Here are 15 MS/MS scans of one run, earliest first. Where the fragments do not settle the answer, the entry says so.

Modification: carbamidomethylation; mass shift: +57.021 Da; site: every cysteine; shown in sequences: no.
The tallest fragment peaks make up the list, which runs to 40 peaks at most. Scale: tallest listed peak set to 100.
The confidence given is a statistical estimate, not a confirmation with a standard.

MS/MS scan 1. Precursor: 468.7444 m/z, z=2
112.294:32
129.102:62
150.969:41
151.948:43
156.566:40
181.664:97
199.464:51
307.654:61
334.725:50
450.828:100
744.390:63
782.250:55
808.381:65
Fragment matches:
y8+: 808.381
y1-H2O+: 129.102
y8-CH4SO+: 744.390
Peptide: KALSM[+15.9949]GADK - toss-up, 60% or another sequence or form - toss-up, 40%

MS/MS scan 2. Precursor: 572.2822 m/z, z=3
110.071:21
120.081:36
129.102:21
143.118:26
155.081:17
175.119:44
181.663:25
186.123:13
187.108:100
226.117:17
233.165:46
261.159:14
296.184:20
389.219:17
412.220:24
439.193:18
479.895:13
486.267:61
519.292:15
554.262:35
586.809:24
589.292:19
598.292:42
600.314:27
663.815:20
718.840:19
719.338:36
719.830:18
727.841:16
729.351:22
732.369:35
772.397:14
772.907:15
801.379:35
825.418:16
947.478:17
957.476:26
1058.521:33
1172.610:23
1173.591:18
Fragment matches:
y1+: 175.119
y4+: 486.267
y5+: 600.314
y6+: 729.351
y9+: 1058.521
y10++: 598.292
y12++: 727.841
y13++: 801.379
b2+: 261.159
b3+: 389.219
b11++: 663.815
y10-H2O++: 589.292
y12-H2O++: 718.840
y12-NH3++: 719.338
a2+: 233.165
immonium H: 110.071
immonium F: 120.081
Peptide: LFQMHSNKENPVDR - near certain, 99%
Protein: Elongation factor G (fusA, P9WNM7) | Position in protein: 360-373 | Order not shown by the fragments: S6-K8, V12-D13
Probable second peptide in the scan: THEAPPVPGAPA, charge 2, m/z 572.29; its peaks: y2+ 187.108, y5+ 412.220, b4+ 439.193, b7+ 732.369, b10+ 957.476

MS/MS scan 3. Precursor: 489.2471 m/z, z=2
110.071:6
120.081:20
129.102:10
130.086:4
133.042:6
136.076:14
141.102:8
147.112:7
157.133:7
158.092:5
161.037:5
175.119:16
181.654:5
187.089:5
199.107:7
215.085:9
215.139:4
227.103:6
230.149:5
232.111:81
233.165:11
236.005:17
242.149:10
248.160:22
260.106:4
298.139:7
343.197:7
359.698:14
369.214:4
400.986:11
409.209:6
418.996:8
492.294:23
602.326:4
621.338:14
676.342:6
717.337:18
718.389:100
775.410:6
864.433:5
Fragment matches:
y1+: 175.119
y4+: 492.294
y5+: 621.338
y6+: 718.389
y6++: 359.698
b2+: 260.106
y1-NH3+: 158.092
a1+: 133.042
a2+: 232.111
internal-PE-CO: 199.107
internal-PE: 227.103
internal-PEA: 298.139
immonium F: 120.081
Peptide: CVPEAVFR - near certain, 99%
Protein: Replicative DNA helicase DnaB (dnaB, P9WMR3) | Position in protein: 600-607 | Order not shown by the fragments: C1-V2, A5-F7

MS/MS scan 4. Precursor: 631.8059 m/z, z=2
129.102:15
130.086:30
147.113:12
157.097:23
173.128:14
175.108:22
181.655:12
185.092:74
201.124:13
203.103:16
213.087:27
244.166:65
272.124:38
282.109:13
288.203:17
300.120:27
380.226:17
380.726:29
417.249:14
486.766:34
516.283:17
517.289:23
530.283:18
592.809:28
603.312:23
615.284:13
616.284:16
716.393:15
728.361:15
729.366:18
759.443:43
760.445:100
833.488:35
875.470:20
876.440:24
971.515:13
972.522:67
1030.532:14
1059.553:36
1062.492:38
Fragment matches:
y2+: 288.203
y5+: 603.312
y6+: 716.393
y9+: 1062.492
b2+: 201.124
a2+: 173.128
Peptide: VTGECLAEDLR - very likely, 90%
Protein: OXPP cycle protein OpcA (opcA, O06813) | Position in protein: 272-282 | Order not shown by the fragments: V1-T2, G3-C5, A7-D9, L10-R11

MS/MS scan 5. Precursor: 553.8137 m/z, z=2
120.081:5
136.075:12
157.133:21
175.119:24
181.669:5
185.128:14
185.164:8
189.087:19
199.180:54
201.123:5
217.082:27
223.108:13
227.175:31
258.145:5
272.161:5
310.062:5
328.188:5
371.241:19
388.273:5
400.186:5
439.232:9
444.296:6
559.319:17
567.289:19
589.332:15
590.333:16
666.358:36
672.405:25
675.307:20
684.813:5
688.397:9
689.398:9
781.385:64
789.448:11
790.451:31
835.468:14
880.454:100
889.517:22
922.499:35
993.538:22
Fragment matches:
y1+: 175.119
y3+: 439.232
y4+: 567.289
y5+: 666.358
y6+: 781.385
y7+: 880.454
y8+: 993.538
b2+: 227.175
a2+: 199.180
internal-LVD: 328.188
immonium Y: 136.075
Peptide: LLVDVQYTR - near certain, 99%
Protein: UvrABC system protein B (uvrB, P9WFC7) | Position in protein: 198-206 | Order not shown by the fragments: Y7-T8

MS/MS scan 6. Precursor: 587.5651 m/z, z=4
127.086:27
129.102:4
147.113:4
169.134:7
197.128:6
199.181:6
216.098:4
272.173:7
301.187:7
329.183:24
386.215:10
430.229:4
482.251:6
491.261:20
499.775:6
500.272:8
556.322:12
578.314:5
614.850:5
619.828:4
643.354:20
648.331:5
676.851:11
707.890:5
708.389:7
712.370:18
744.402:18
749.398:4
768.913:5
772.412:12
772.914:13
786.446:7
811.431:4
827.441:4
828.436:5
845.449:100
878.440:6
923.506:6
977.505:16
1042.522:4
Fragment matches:
y1+: 147.113
y7++: 301.187
y9+: 786.446
y10+: 923.506
y13++: 619.828
y14++: 676.851
y15++: 712.370
y16++: 768.913
b7+: 811.431
y1-H2O+: 129.102
b21-H2O++: 1042.522
a2+: 199.181
Peptide: LLEAQQQLANSEVHGQAGGGLVK - very likely, 90%
Protein: Nucleoid-associated protein Rv3716c (Rv3716c, P9WNR9) | Position in protein: 21-43 | Order not shown by the fragments: L1-Q7, S11-V13, G15-Q16, A17-V22

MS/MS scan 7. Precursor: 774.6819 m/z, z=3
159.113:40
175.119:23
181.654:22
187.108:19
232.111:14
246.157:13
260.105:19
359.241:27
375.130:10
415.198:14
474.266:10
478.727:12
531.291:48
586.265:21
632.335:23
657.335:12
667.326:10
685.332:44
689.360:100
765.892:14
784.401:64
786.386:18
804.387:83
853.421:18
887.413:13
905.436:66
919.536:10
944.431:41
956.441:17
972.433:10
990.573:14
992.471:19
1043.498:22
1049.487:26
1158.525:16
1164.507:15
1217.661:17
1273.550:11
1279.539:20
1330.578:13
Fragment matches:
y1+: 175.119
y2+: 246.157
y3+: 359.241
y4+: 474.266
y5+: 531.291
y6+: 632.335
y7+: 689.360
y8+: 804.387
y9+: 905.436
y10+: 992.471
y11+: 1049.487
y12+: 1164.507
y13+: 1279.539
b2+: 187.108
b5+: 586.265
b6+: 685.332
b7+: 784.401
b8+: 944.431
b9+: 1043.498
b10+: 1158.525
b11+: 1273.550
b12+: 1330.578
b6-H2O+: 667.326
a2+: 159.113
a6+: 657.335
internal-VC-CO: 232.111
internal-VC: 260.105
Peptide: SVFDHVVCVDDGSTDGTGDIAR - near certain, 99%
Protein: Possible transferase (Possibly glycosyltransferase) (Rv3631, O06376) | Position in protein: 36-57 | Order not shown by the fragments: S1-V2, F3-H5

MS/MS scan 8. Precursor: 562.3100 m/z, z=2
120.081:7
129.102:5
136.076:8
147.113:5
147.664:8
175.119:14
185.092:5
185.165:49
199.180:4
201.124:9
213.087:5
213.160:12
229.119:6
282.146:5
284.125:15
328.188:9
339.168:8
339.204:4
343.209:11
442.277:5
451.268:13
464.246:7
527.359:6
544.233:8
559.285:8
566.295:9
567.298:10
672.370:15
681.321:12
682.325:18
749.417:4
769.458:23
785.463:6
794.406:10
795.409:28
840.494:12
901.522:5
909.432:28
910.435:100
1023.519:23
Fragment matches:
y1+: 175.119
y3+: 343.209
y5+: 559.285
y6+: 672.370
b3+: 282.146
b4+: 339.168
Peptide: [-17.0265]-QVAGLLTDPAR - very likely, 90%
Protein: UDP-N-acetylglucosamine--N-acetylmuramyl-(pentapeptide) pyrophosphoryl-undecaprenol N-acetylglucosamine transferase (murG, P9WJK9) | Position in protein: 363-373 | Order not shown by the fragments: Q1-A3, T7-D8, P9-A10
Probable second peptide in the scan: VLDIDDLYR, charge 2, m/z 561.30; its peaks: b2+ 213.160, b3+ 328.188, y3+ 451.268, y4+ 566.295, y5+ 681.321, y6+ 794.406, y7+ 909.432

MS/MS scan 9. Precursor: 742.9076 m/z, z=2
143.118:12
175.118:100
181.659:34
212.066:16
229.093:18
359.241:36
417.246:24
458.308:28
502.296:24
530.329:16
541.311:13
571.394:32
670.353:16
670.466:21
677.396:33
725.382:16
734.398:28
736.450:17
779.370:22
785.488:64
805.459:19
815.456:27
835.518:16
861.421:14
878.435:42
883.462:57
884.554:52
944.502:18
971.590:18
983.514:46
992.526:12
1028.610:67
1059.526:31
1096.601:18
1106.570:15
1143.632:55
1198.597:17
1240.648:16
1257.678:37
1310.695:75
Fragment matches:
y1+: 175.118
y4+: 502.296
y7+: 815.456
y8+: 944.502
y9+: 1059.526
b5+: 541.311
b6+: 670.353
b9+: 983.514
b10+: 1096.601
b12+: 1310.695
y10-NH3+: 1198.597
a2+: 143.118
precursor-NH3++: 734.398
Peptide: GIVRDELAEIVDR - near certain, 99%
Protein: DNA gyrase subunit A (gyrA, P9WG47) | Position in protein: 477-489 | Order not shown by the fragments: G1-R4, L7-E9, V11-D12
Probable second peptide in the scan: NNNDGSVDVLVALR, charge 2, m/z 743.39; its peaks: b2+ 229.093, y3+ 359.241, y4+ 458.308, y5+ 571.394, y7+ 785.488, y8+ 884.554, y9+ 971.590, y10+ 1028.610, y11+ 1143.632, y12+ 1257.678

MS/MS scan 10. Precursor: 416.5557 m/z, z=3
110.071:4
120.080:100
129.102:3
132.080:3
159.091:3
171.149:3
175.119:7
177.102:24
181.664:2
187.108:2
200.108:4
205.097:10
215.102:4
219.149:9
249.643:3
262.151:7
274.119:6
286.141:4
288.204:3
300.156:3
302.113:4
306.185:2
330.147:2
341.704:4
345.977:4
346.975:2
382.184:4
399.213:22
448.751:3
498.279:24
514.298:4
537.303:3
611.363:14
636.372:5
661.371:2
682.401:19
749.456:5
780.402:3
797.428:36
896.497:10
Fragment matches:
y1+: 175.119
y2+: 262.151
y3+: 399.213
y3++: 200.108
y4+: 498.279
y4++: 249.643
y5+: 611.363
y5++: 306.185
y6+: 682.401
y6++: 341.704
y7+: 797.428
y8+: 896.497
y8++: 448.751
b2+: 205.097
y3-NH3+: 382.184
y7-NH3+: 780.402
a2+: 177.102
internal-VD-CO: 187.108
internal-VD: 215.102
internal-VDA: 286.141
internal-DAL: 300.156
immonium H: 110.071
immonium F: 120.080
Peptide: FGFVDALVHSR - near certain, 99%
Protein: Phthiodiolone/phenolphthiodiolone dimycocerosates ketoreductase (Rv2951c, P9WIB7) | Position in protein: 6-16 | Order not shown by the fragments: F1-G2

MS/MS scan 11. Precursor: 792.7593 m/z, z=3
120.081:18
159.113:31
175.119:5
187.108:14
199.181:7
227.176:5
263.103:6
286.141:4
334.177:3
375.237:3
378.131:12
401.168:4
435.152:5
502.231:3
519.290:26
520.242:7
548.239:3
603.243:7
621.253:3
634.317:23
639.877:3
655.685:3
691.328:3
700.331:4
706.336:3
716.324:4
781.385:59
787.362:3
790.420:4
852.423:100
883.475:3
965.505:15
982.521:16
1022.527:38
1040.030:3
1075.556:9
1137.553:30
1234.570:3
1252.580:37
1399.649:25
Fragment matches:
y1+: 175.119
y11++: 639.877
y14++: 790.420
y16++: 883.475
y18++: 982.521
y19++: 1040.030
y20++: 1075.556
b2+: 227.176
a2+: 199.181
immonium F: 120.081
Peptide: LLADPTSVADDFTRPGHVVPLR - very likely, 90%
Protein: Riboflavin biosynthesis protein RibBA (ribBA, P9WHF1) | Position in protein: 111-132 | Order not shown by the fragments: P5-T6, S7-V8, A9-D11, F12-L21
Probable second peptide in the scan: SVFDDGLAFDGSSIR, charge 2, m/z 793.38; its peaks: b2+ 187.108, b3+ 334.177, y3+ 375.237, y5+ 519.290, b6+ 621.253, y6+ 634.317, y7+ 781.385, y8+ 852.423, y9+ 965.505, y10+ 1022.527, y11+ 1137.553, y12+ 1252.580, y13+ 1399.649

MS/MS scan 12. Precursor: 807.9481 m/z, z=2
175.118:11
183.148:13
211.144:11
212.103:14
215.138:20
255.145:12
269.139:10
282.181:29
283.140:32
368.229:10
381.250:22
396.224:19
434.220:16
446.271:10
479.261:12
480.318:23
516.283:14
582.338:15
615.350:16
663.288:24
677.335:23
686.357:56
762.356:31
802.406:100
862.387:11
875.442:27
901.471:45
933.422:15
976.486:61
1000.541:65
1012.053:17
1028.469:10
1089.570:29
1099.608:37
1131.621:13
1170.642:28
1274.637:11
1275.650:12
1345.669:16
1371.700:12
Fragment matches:
y1+: 175.118
y4+: 446.271
y8+: 802.406
y9+: 901.471
y10+: 1000.541
y11+: 1099.608
y12+: 1170.642
b5+: 516.283
b6+: 615.350
internal-PLA: 282.181
internal-PLAV: 381.250
internal-PLAVV: 480.318
Peptide: AYPLAVVVPSGDALSR - very likely, 90%
Protein: Carboxylic acid reductase (car, Q50631) | Position in protein: 540-555 | Order not shown by the fragments: A1-L4, P9-D12, A13-S15
Probable second peptide in the scan: ELPGGALTLVNDAGMR, charge 2, m/z 807.42; its peaks: y4+ 434.220, y6+ 663.288, y7+ 762.356, y8+ 875.442, y9+ 976.486, y10+ 1089.570, y14+ 1371.700

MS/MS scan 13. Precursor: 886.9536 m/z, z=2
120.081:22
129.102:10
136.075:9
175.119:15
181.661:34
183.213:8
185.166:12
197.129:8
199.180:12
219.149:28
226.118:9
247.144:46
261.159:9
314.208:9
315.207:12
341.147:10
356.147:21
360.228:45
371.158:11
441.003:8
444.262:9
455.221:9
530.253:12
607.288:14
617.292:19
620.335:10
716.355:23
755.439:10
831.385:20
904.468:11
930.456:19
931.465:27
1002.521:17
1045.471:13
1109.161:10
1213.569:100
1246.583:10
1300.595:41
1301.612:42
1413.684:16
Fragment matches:
y1+: 175.119
y4+: 530.253
y5+: 617.292
y6+: 716.355
y7+: 831.385
y8+: 930.456
y9+: 1045.471
y11+: 1213.569
y11++: 607.288
y12+: 1300.595
y13+: 1413.684
b2+: 247.144
b3+: 360.228
a2+: 219.149
internal-FL: 261.159
internal-LLS: 314.208
internal-PEE: 356.147
internal-SPAD: 371.158
immonium F: 120.081
Peptide: VFLLSPADVDVSPEER - near certain, 99%
Protein: Cell division protein SepF (sepF, P9WGJ5) | Position in protein: 191-206 | Order not shown by the fragments: V1-F2, P6-A7, P13-E15

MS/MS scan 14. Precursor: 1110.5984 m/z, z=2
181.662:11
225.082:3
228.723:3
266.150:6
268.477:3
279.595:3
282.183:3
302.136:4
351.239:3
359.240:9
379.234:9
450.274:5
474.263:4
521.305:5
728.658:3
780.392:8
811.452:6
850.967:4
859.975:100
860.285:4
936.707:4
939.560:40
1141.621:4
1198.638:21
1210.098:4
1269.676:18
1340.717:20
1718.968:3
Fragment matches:
y3+: 359.240
y4+: 474.263
y9+: 939.560
y11+: 1141.621
y12+: 1198.638
y13+: 1269.676
y14+: 1340.717
y17++: 811.452
y18+: 1718.968
y18++: 859.975
b3+: 302.136
y18-H2O++: 850.967
internal-PPA: 266.150
internal-PAL: 282.183
internal-PPAL: 379.234
internal-PPALA: 450.274
internal-PPALAA: 521.305
Peptide: VDSLSPPALAAGSDPAALLDALR - very likely, 90%
Protein: Phenolphthiocerol/phthiocerol polyketide synthase subunit B (ppsB, P9WQE5) | Position in protein: 984-1006 | Order not shown by the fragments: V1-S3, L4-S5, P7-L9, S13-D14, P15-L19, A21-R23

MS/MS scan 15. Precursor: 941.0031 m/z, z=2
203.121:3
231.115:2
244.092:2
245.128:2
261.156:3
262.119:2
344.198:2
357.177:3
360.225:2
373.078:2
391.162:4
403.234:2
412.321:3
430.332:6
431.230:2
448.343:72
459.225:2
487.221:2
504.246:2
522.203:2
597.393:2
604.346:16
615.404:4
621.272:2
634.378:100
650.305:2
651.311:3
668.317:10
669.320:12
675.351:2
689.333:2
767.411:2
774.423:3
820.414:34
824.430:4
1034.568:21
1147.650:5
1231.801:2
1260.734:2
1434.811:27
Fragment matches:
y2+: 261.156
y3+: 360.225
y5+: 604.346
y6+: 767.411
y7+: 824.430
y9+: 1034.568
y10+: 1147.650
y11+: 1260.734
b2+: 231.115
b5+: 621.272
a2+: 203.121
Peptide: VMFNELLPLGYPFVNK - near certain, 99%
Protein: DNA-directed RNA polymerase subunit beta' (rpoC, P9WGY7) | Position in protein: 671-686 | Order not shown by the fragments: V1-M2, F3-E5, P8-L9, P12-F13, N15-K16

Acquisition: The sample was sourced from Mycobacterium tuberculosis H37Rv. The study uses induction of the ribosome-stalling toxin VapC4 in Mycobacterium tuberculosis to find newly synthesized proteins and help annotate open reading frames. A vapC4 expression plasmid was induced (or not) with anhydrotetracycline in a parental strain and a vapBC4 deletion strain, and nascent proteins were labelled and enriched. The proteins were cleaved with trypsin. Measurements were performed with Orbitrap Eclipse as the instrument.